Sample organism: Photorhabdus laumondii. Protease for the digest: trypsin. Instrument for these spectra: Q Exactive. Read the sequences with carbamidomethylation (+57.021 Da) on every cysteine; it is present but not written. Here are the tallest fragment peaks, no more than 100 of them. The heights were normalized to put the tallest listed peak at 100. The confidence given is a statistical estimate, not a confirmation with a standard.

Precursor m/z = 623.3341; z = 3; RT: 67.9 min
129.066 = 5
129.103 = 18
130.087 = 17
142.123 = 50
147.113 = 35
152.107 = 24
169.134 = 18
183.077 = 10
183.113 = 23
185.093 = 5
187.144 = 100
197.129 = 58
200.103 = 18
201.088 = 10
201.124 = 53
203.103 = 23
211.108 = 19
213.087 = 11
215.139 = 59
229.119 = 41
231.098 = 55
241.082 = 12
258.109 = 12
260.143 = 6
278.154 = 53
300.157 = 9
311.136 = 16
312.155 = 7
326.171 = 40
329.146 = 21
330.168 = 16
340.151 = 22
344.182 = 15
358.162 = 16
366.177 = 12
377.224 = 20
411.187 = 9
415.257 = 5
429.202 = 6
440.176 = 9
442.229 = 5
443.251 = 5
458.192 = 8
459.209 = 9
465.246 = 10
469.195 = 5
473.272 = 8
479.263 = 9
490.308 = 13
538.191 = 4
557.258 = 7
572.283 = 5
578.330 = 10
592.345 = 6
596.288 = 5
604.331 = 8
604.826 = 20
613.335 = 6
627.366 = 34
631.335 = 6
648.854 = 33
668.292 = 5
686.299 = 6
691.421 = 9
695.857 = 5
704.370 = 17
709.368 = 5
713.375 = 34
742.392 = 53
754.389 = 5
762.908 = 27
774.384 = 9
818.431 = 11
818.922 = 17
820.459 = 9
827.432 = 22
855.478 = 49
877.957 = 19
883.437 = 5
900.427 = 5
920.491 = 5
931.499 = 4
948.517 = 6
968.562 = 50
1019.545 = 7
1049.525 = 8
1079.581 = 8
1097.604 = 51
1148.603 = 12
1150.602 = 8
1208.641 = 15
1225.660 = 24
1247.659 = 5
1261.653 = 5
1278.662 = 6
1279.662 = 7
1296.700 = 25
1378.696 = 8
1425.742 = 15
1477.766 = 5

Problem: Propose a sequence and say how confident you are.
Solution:
1. LTEVEAQELIDHLVMK | 0.99

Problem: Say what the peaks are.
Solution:
  187.144 a2+
  215.139 b2+
  197.129 b2-H2O+
  231.098 internal-TE
  201.124 internal-EV-CO
  278.154 y2+
  742.392 y6+
  1097.604 y9+
  968.562 y8+
  855.478 y7+
  229.119 internal-EV
  326.171 b3-H2O+
  147.113 y1+
  627.366 y5+
  713.375 y12++
  648.854 y11++
  762.908 y13++
  1296.700 y11+
  1225.660 y10+
  203.103 internal-TE-CO
  340.151 internal-EVE-H2O
  827.432 y14++
  329.146 internal-EAQ
  377.224 y3+
  604.826 y10-NH3++
  211.108 internal-EV-H2O
  877.957 y15++
  200.103 internal-AQ
  129.103 y1-H2O+
  704.370 y12-H2O++
  130.087 y1-NH3+
  818.922 y14-NH3++
  358.162 internal-EVE
  330.168 internal-TEV
  311.136 internal-EAQ-H2O
  1425.742 y12+
  1208.641 y10-NH3+
  344.182 b3+
  490.308 y4+
  258.109 internal-QE
  366.177 internal-IDH
  818.431 y14-H2O++
  213.087 internal-TE-H2O
  201.088 internal-EA
  465.246 internal-DHLV
  183.077 internal-EA-H2O
  300.157 internal-VEA
  459.209 internal-TEVE
  479.263 internal-LIDH
  1378.696 b12+
  458.192 internal-EAQE
  604.331 y10-H2O++
  1279.662 y11-NH3+
  312.155 internal-TEV-H2O
  613.335 y10++
  260.143 y2-H2O+
  429.202 internal-EVEA
  415.257 a4+
  442.229 internal-AQEL
  443.251 b4+
  900.427 b8+

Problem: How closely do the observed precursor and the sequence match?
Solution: Since the calculated m/z is 623.3326, the error works out to +2.3 ppm.

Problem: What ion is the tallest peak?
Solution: m/z 187.144: a2+, the first 2 residues (LT), charge 1+, minus CO.